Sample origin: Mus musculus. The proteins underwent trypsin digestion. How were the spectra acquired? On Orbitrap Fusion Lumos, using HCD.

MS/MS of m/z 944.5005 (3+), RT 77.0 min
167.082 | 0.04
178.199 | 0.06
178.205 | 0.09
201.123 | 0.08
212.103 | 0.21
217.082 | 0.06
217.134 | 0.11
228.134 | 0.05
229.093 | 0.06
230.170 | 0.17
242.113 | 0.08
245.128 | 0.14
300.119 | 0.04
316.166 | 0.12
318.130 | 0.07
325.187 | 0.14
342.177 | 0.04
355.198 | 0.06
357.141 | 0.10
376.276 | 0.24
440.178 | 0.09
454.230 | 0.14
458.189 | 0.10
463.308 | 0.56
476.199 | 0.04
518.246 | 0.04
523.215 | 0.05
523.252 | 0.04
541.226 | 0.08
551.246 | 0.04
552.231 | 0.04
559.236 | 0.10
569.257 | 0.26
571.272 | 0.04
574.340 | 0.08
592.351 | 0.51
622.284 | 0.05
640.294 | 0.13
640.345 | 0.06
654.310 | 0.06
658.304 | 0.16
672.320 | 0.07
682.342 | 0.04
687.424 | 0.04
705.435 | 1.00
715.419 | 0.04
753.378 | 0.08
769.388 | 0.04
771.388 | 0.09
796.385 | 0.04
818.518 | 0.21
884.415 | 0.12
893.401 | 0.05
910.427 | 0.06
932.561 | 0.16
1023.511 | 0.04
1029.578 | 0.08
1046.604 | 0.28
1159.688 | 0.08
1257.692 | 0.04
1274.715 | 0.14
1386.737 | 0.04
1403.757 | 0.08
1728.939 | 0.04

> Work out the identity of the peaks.
201.123 [b2]; 212.103 [int PN]; 217.082 [int TD]; 217.134 [int PF-CO]; 228.134 [int NL]; 229.093 [int NN]; 230.170 [whole tag]; 245.128 [int PF]; 300.119 [int TTD-H2O]; 316.166 [int PFA]; 318.130 [int TTD]; 325.187 [int PNL]; 342.177 [int INN]; 376.276 [y1]; 454.230 [int PNLE]; 463.308 [y2]; 518.246 [b5]; 569.257 [int PNLED]; 574.340 [y3-H2O]; 592.351 [y3]; 640.345 [int PFAPNL]; 658.304 [b7-H2O]; 682.342 [int PNLEDI]; 687.424 [y4-H2O]; 705.435 [y4]; 771.388 [b8-H2O]; 818.518 [y5]; 932.561 [y6]; 1029.578 [y7-NH3]; 1046.604 [y7]; 1159.688 [y8]; 1257.692 [y9-NH3]; 1274.715 [y9]; 1386.737 [y10-NH3]; 1403.757 [y10]

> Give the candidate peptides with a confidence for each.
VTTDTGTIPFAPNLEDINNILESK(tmt) (very strong, 99%)

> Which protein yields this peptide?
Cordon-bleu protein-like 1 (Cobll1, Q3UMF0), residues 911 to 934.

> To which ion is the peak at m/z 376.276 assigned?
m/z 376.276 is y1: the last residue (K), charge 1+.